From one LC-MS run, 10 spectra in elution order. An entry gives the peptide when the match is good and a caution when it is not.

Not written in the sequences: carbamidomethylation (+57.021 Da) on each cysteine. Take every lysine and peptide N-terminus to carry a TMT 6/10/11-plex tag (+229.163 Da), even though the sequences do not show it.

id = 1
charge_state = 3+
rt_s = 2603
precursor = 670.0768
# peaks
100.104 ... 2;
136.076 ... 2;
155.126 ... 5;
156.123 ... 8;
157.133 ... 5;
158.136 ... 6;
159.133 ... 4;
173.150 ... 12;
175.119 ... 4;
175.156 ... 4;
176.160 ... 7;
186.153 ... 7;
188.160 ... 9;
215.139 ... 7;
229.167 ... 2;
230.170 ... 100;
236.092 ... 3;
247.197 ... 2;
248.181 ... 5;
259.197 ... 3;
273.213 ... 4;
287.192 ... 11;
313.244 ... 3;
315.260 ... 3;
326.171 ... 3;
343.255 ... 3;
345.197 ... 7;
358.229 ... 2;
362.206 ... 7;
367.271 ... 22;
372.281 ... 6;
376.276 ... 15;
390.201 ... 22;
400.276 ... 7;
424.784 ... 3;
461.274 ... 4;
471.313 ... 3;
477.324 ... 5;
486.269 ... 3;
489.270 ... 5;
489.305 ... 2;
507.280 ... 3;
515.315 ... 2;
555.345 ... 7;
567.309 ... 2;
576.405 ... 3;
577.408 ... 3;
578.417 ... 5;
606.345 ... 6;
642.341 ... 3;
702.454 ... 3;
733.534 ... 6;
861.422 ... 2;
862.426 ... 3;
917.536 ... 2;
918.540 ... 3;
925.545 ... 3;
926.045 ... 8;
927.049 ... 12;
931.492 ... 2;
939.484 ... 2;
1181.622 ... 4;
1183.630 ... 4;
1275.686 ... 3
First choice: DKISEEDKK
Probability correct: 0.90
Not ruled out: none in contention
Fragment annotation: 230.170: tag ion, 345.197: b_1, 367.271: y_2^2, 376.276: y_1, 424.784: y_3^2, 489.305: y_4^2, 555.345: y_8^3, 702.454: b_2, 733.534: y_2, 1275.686: b_7

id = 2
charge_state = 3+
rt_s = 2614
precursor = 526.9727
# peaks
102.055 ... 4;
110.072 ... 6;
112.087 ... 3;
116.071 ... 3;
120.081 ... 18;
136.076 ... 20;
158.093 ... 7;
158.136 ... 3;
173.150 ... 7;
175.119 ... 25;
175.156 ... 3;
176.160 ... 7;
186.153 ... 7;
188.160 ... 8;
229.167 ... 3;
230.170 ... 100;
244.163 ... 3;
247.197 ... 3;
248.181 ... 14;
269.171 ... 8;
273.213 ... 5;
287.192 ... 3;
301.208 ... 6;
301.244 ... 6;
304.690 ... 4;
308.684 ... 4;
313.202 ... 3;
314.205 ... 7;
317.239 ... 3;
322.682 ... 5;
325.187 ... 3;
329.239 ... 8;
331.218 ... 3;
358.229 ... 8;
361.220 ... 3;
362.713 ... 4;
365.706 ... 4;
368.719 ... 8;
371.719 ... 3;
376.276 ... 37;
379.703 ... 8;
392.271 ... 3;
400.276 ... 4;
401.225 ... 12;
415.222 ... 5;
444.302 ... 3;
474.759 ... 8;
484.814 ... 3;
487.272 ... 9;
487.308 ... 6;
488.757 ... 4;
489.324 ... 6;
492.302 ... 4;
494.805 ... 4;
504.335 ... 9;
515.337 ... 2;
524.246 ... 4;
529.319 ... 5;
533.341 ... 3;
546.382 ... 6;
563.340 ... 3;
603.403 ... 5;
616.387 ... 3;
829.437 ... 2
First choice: REENAFVQK
Probability correct: 0.99
Not ruled out: none in contention
Fragment annotation: 102.055: imm E, 112.087: imm R-NH3, 120.081: imm F, 230.170: tag ion, 322.682: b_3^2, 376.276: y_1, 379.703: b_4^2, 415.222: b_5^2, 487.308: y_2-NH3, 488.757: b_6^2, 504.335: y_2, 603.403: y_3, 829.437: b_5

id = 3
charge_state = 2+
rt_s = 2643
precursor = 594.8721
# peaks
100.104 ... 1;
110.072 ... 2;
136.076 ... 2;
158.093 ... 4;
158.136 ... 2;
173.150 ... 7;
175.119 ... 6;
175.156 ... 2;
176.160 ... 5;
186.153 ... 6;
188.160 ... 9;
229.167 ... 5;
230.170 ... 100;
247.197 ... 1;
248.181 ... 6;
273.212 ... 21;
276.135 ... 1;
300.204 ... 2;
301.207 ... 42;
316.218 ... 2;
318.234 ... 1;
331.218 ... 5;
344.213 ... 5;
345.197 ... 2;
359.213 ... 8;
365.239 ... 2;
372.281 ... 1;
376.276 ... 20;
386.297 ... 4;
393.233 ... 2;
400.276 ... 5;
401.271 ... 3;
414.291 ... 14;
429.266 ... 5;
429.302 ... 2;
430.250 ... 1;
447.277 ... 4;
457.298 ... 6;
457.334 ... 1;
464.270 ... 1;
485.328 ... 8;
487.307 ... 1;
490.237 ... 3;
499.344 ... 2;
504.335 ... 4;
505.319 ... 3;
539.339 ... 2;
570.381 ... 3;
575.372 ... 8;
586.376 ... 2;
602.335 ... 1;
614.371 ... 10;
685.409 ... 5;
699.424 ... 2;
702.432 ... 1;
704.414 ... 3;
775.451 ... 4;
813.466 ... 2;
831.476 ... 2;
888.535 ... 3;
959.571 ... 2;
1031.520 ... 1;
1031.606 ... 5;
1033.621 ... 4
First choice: AIEAAGAK
Probability correct: 0.65
Not ruled out: AIAEAGAK, probability 0.30
Two adjacent residues could be the other way round.
Fragment annotation (best match): 230.170: tag ion, 273.212: a_1, 301.207: b_1, 376.276: y_1, 386.297: a_2, 414.291: b_2, 429.302: y_2-H2O, 487.307: y_3-NH3, 504.335: y_3, 575.372: y_4, 586.376: a_4, 614.371: b_4, 685.409: b_5, 775.451: y_6, 813.466: b_7, 888.535: y_7

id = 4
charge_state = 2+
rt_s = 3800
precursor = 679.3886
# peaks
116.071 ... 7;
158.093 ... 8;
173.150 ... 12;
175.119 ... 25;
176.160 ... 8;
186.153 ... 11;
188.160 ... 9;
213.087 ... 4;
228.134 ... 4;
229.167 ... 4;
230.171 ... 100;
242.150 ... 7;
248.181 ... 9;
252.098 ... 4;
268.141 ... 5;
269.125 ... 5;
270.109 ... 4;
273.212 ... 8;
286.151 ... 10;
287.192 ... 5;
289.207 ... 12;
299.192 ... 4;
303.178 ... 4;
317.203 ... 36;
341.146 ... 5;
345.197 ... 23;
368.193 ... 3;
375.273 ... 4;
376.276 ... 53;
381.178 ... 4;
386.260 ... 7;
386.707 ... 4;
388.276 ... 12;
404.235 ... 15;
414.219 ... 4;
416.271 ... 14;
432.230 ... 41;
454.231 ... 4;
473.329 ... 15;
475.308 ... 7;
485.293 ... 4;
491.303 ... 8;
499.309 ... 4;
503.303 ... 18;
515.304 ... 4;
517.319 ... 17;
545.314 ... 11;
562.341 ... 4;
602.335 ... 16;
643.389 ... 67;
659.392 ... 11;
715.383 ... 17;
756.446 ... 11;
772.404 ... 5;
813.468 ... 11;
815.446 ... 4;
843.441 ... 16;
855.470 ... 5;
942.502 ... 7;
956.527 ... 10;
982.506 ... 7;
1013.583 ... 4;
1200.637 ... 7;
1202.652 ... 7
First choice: SVSPDGALVQR
Probability correct: 0.99
Not ruled out: none in contention
Fragment annotation: 158.093: y_1-NH3, 175.119: y_1, 230.171: tag ion, 242.150: int(GAL), 270.109: int(PDG), 286.151: y_2-NH3, 289.207: a_1, 303.178: y_2, 317.203: b_1, 341.146: int(PDGA), 388.276: a_2, 416.271: b_2, 454.231: int(PDGAL), 475.308: a_3, 485.293: b_3-H2O, 503.303: b_3, 643.389: y_6, 715.383: b_5, 772.404: b_6, 815.446: a_7, 843.441: b_7, 855.470: y_8, 942.502: y_9, 956.527: b_8

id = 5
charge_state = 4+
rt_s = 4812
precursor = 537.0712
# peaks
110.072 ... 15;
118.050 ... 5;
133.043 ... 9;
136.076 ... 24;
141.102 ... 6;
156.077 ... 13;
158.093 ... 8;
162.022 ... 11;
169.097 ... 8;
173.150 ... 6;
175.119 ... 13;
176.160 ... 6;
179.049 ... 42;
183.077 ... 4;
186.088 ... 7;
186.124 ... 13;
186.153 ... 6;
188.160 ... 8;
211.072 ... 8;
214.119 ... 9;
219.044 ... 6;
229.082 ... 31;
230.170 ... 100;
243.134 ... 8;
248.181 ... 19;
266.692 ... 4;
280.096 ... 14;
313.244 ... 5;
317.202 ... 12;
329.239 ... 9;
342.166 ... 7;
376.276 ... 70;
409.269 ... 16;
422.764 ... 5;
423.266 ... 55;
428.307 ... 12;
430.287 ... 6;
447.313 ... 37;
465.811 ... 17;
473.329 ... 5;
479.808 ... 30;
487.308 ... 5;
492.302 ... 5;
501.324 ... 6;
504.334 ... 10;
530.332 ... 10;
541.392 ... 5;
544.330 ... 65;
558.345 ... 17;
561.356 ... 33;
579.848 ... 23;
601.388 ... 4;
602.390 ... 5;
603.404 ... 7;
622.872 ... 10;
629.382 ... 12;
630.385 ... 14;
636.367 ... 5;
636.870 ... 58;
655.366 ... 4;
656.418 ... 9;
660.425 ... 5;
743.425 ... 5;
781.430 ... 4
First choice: SGNKIEANVNVNAK
Probability correct: 0.99
Not ruled out: none in contention
Fragment annotation: 230.170: tag ion, 317.202: b_1, 376.276: y_1, 423.266: b_4^2, 430.287: y_2-NH3, 447.313: y_2, 479.808: b_5^2, 544.330: b_6^2, 561.356: y_3, 579.848: b_7^2, 636.870: b_8^2, 660.425: y_4, 743.425: b_10^2

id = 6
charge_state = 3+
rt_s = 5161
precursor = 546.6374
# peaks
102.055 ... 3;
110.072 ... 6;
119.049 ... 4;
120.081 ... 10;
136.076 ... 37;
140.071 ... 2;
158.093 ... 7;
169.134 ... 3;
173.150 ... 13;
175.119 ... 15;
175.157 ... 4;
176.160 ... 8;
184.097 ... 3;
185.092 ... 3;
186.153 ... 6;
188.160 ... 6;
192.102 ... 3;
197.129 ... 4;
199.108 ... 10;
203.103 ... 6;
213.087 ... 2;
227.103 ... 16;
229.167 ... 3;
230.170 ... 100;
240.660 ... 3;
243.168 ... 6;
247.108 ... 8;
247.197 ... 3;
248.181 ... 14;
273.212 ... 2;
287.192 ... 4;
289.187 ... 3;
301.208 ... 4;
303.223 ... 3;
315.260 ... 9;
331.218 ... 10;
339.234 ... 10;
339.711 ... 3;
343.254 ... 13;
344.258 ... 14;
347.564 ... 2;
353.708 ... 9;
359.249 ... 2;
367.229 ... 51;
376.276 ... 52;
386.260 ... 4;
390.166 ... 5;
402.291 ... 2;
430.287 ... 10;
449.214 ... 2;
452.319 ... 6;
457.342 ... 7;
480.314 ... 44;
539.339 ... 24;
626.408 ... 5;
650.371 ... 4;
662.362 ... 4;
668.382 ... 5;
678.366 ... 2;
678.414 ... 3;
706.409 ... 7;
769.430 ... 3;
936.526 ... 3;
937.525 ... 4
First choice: HLPEYTEYK
Probability correct: 0.99
Not ruled out: none in contention
Fragment annotation: 102.055: imm E, 110.072: imm H, 136.076: imm Y, 199.108: int(PE-CO), 227.103: int(PE), 230.170: tag ion, 240.660: b_2^2, 289.187: b_3^2, 339.234: a_1, 353.708: b_4^2, 359.249: y_1-NH3, 367.229: b_1, 376.276: y_1, 390.166: int(PEY), 452.319: a_2, 480.314: b_2, 539.339: y_2, 650.371: y_3-H2O, 668.382: y_3, 678.414: a_4, 706.409: b_4, 769.430: y_4

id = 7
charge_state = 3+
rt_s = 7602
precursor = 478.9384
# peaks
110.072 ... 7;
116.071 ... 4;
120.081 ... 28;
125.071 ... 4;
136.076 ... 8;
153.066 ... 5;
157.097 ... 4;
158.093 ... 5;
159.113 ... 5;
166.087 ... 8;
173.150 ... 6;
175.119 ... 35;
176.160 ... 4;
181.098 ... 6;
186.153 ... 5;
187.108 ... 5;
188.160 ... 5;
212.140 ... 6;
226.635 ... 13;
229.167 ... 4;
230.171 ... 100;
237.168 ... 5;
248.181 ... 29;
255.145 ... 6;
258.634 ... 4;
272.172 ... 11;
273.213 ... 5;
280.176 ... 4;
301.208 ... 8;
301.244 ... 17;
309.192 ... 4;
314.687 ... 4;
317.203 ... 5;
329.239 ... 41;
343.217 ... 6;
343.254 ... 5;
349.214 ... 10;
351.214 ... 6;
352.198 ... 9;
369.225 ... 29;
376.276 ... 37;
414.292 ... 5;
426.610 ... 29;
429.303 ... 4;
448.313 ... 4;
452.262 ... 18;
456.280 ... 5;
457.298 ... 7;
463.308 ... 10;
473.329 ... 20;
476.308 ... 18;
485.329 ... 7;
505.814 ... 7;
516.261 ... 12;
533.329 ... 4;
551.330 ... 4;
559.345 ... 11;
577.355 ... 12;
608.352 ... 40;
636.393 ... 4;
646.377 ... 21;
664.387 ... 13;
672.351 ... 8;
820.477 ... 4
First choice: VFTSVGVM(ox)PPR
Probability correct: 0.99
Not ruled out: none in contention
Fragment annotation: 120.081: imm F, 158.093: y_1-NH3, 175.119: y_1, 226.635: y_4-CH4SO^2, 230.171: tag ion, 255.145: y_2-NH3, 258.634: y_4^2, 272.172: y_2, 301.244: a_1, 329.239: b_1, 351.214: y_3-H2O, 352.198: y_3-NH3, 369.225: y_3, 448.313: a_2, 452.262: y_4-CH4SO, 476.308: b_2, 516.261: y_4, 551.330: y_5-CH4SO, 559.345: b_3-H2O, 577.355: b_3, 608.352: y_6-CH4SO, 636.393: a_4, 646.377: b_4-H2O, 664.387: b_4, 672.351: y_6, 820.477: b_6

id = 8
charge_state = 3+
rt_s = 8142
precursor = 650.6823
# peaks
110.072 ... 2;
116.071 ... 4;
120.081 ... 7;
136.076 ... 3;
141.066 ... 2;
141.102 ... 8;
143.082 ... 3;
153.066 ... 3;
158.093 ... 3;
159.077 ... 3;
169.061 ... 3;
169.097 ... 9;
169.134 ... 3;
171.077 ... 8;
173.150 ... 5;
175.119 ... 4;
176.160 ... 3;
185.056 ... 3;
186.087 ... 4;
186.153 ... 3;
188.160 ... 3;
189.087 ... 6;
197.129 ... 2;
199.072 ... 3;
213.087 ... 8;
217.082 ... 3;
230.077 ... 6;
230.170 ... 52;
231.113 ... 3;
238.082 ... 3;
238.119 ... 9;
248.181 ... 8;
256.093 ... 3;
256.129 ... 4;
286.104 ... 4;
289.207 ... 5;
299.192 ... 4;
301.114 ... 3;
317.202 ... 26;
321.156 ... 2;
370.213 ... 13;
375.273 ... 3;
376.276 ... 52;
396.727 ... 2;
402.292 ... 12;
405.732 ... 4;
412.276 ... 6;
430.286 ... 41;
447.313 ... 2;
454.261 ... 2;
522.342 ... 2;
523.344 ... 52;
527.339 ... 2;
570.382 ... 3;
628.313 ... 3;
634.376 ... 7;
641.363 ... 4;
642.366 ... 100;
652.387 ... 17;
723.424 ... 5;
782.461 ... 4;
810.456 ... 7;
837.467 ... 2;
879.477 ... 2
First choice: SLPDPASTDNAEFK
Probability correct: 0.99
Not ruled out: none in contention
Fragment annotation: 120.081: imm F, 141.066: int(AS-H2O), 141.102: int(PA-CO), 158.093: int(NA-CO), 159.077: int(AS), 169.097: int(PA), 171.077: int(ST-H2O), 186.087: int(NA), 189.087: int(ST), 199.072: int(TD-H2O), 213.087: int(PD), 217.082: int(TD), 230.077: int(DN), 230.170: tag ion, 238.119: int(PAS-H2O), 256.129: int(PAS), 289.207: a_1, 301.114: int(DNA), 317.202: b_1, 376.276: y_1, 402.292: a_2, 412.276: b_2-H2O, 430.286: b_2, 523.344: y_2, 527.339: b_3, 634.376: y_3-H2O, 642.366: b_4, 652.387: y_3, 723.424: y_4, 782.461: a_6, 810.456: b_6, 837.467: y_5, 879.477: b_7-H2O

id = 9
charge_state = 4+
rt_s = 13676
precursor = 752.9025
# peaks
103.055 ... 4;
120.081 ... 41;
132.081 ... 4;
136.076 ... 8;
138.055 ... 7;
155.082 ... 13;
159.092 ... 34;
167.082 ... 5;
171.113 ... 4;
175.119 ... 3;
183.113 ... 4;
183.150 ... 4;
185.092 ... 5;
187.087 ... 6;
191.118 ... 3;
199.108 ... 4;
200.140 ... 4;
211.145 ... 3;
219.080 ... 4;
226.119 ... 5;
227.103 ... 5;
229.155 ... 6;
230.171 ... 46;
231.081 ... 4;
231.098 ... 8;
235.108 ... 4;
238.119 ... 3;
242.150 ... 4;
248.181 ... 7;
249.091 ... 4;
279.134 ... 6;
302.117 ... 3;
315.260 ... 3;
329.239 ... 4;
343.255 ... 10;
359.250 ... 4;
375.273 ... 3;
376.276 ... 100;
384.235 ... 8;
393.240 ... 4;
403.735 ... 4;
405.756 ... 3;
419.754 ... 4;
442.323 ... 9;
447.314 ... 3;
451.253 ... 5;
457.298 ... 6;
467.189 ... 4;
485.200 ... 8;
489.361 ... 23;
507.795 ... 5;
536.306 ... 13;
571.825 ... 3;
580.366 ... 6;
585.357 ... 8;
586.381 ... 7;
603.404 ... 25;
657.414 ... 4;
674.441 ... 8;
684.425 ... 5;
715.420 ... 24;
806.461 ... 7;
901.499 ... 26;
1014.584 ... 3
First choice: LVSGEWIGALAM(ox)TEPGAGSDFANIK
Probability correct: 0.90
Not ruled out: none in contention
Fragment annotation: 120.081: imm F, 155.082: int(PG), 159.092: imm W, 171.113: int(IG), 199.108: int(EP-CO), 219.080: int(AM(ox)), 226.119: int(PGA), 227.103: int(EP), 230.171: tag ion, 231.081: int(M(ox)T-H2O), 231.098: int(TE), 242.150: int(IGA), 249.091: int(M(ox)T), 315.260: a_1, 343.255: b_1, 359.250: y_1-NH3, 376.276: y_1, 442.323: b_2, 485.200: int(PGAGSD), 489.361: y_2, 586.381: b_4, 603.404: y_3, 657.414: y_4-NH3, 674.441: y_4, 715.420: b_5, 901.499: b_6, 1014.584: b_7

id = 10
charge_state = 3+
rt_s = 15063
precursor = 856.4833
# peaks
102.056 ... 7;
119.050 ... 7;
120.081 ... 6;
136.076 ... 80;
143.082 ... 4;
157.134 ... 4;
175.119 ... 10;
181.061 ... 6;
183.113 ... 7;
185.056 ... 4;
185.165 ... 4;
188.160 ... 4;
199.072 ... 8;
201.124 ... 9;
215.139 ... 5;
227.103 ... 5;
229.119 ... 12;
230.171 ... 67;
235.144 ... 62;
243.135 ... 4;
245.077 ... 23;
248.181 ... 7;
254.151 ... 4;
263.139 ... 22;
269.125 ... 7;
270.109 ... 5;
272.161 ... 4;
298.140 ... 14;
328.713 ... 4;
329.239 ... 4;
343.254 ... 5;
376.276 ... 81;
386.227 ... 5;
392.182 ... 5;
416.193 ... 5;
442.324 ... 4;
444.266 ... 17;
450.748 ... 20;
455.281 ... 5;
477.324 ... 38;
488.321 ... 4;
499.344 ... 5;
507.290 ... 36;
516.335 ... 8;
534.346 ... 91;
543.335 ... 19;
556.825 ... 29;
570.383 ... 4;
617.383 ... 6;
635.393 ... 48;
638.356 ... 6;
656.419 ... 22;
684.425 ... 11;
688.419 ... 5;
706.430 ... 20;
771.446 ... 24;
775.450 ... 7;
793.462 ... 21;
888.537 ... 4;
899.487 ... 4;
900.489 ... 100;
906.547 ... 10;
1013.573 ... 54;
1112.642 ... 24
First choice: VDVLDELVYVESAISATGTK
Probability correct: 0.99
Not ruled out: none in contention
Fragment annotation: 102.056: imm E, 136.076: imm Y, 183.113: int(IS-H2O), 201.124: int(IS), 215.139: int(EL-CO), 229.119: int(LD), 230.171: tag ion, 235.144: int(VY-CO), 243.135: int(EL), 245.077: int(DE), 254.151: int(SAI-H2O), 263.139: int(VY), 272.161: int(SAI), 329.239: b_1, 376.276: y_1, 392.182: int(YVE), 444.266: b_2, 477.324: y_2, 516.335: y_3-H2O, 534.346: y_3, 543.335: b_3, 617.383: y_4-H2O, 635.393: y_4, 638.356: y_11-NH3^2, 656.419: b_4, 688.419: y_5-H2O, 706.430: y_5, 771.446: b_5, 775.450: y_6-H2O, 793.462: y_6, 888.537: y_7-H2O, 900.489: b_6, 906.547: y_7, 1013.573: b_7, 1112.642: b_8

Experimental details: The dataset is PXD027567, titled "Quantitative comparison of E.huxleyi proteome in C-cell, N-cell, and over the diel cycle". Species: Emiliania huxleyi. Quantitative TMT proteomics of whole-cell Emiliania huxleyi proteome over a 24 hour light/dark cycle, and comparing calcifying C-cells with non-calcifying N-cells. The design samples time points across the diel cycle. Protein digestion was performed with trypsin. Fragmentation by HCD; spectra measured on Q Exactive HF.